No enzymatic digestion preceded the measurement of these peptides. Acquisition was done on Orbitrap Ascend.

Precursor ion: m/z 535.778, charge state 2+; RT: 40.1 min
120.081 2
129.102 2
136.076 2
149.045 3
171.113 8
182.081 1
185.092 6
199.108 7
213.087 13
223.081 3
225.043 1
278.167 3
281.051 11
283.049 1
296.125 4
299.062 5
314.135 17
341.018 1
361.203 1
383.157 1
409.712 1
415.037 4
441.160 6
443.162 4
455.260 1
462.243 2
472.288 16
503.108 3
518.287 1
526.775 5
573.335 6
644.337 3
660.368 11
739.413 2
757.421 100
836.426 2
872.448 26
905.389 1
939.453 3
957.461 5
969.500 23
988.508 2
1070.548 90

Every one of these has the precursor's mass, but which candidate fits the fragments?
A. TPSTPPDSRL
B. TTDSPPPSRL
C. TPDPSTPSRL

Answer: C

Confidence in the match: 0.99
Matched peaks:
  171.113 a2
  185.092 int(PS)
  199.108 b2
  213.087 int(PD)
  278.167 y5-H2O 2+
  296.125 b3-H2O
  314.135 b3
  455.260 y4-NH3
  472.288 y4
  526.775 p-H2O 2+
  573.335 y5
  660.368 y6
  739.413 y7-H2O
  757.421 y7
  872.448 y8
  939.453 b9
  969.500 y9
  1070.548 p